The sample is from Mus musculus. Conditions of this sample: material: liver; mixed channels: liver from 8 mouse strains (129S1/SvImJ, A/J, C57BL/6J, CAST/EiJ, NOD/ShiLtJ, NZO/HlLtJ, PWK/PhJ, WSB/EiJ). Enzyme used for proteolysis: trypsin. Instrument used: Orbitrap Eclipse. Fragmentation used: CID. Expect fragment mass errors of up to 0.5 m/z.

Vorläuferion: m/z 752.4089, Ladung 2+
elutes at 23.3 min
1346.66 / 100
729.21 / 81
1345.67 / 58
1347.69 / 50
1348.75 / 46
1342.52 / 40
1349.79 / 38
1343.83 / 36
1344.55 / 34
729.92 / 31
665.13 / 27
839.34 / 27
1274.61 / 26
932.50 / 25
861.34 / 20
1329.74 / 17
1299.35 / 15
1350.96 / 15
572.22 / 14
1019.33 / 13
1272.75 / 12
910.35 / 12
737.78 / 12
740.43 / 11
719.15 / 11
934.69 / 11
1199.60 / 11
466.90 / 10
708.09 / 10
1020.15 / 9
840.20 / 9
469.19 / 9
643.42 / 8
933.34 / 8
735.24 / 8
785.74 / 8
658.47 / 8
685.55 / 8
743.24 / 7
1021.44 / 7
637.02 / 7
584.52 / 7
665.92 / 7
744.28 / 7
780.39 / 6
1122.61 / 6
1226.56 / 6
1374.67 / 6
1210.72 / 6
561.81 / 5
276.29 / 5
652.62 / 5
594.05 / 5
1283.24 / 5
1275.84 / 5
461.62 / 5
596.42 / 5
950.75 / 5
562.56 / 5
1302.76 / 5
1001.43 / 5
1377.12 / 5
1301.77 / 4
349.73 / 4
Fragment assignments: 572.22 y5; 643.42 y6 +A; 839.34 y8 +PV; 910.35 y9 +A; 594.05 b3 +[+304.2071]-SSS[+27.9949]; 665.13 b4 +A; 861.34 b6 +PV; 932.50 b7 +A; 1019.33 b8 +S; 1329.74 b11 +PNV; 1001.43 b8-H2O; 743.24 precursor-H2O^2+; 840.20 y8 iso1; 933.34 b7 iso1; 1020.15 b8 iso1
Interpretation: [+304.2071]-SSS[+27.9949]APVASPNVR (0.20) or [+304.2071]-S[+27.9949]SSAPVASPNVR (0.10) or [+304.2071]-SS[+27.9949]SAPVASPNVR (0.10)
The peaks do not settle the modification site.
Measured neutral mass: 1502.803 Da